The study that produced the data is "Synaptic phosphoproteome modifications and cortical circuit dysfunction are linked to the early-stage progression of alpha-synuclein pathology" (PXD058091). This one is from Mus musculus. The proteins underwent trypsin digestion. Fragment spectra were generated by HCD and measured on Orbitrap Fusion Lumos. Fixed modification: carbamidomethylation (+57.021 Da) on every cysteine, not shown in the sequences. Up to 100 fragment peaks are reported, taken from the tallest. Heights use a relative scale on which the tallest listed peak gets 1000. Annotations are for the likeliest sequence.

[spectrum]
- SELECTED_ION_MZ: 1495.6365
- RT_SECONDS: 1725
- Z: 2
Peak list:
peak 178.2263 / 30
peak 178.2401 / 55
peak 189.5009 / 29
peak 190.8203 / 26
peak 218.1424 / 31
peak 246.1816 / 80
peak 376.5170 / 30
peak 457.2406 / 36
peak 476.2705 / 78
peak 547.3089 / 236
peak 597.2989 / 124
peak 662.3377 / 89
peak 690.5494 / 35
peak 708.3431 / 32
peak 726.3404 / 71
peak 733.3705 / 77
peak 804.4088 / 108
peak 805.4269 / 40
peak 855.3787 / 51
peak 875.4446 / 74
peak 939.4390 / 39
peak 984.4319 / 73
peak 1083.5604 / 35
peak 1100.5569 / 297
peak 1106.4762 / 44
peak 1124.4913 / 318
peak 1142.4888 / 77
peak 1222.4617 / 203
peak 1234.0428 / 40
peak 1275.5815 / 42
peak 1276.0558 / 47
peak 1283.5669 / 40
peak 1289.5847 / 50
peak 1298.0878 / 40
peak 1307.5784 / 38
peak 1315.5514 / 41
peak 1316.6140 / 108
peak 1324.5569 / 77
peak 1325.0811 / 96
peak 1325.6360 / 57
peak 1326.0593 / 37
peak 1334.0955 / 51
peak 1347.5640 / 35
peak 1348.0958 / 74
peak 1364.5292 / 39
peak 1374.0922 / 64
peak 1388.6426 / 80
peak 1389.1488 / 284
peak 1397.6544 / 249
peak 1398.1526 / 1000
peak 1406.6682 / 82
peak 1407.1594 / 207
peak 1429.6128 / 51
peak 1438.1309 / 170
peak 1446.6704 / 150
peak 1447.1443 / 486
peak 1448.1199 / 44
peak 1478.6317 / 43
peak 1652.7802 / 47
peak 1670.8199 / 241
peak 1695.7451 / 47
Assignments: {"246.1816": "y2", "476.2705": "y4", "547.3089": "y5", "662.3377": "y6", "733.3705": "y7", "804.4088": "y8", "875.4446": "y9", "1100.5569": "y11", "1670.8199": "y16", "457.2406": "b5", "597.2989": "b7-H3PO4", "726.3404": "b8-H3PO4", "855.3787": "b9-H3PO4", "984.4319": "b10-H3PO4", "1364.5292": "b26-NH3++"}
Rank 1: KAEGAGT[+79.9663]EEEGT[+79.9663]PKESEPQAAADATEVK, probability 0.75 / KAEGAGT[+79.9663]EEEGTPKES[+79.9663]EPQAAADATEVK, probability 0.20 / KAEGAGTEEEGT[+79.9663]PKES[+79.9663]EPQAAADATEVK, probability 0.05
The doubt is over which residue is modified.
Protein: Brain acid soluble protein 1 (Basp1, Q91XV3)
Species: Mus musculus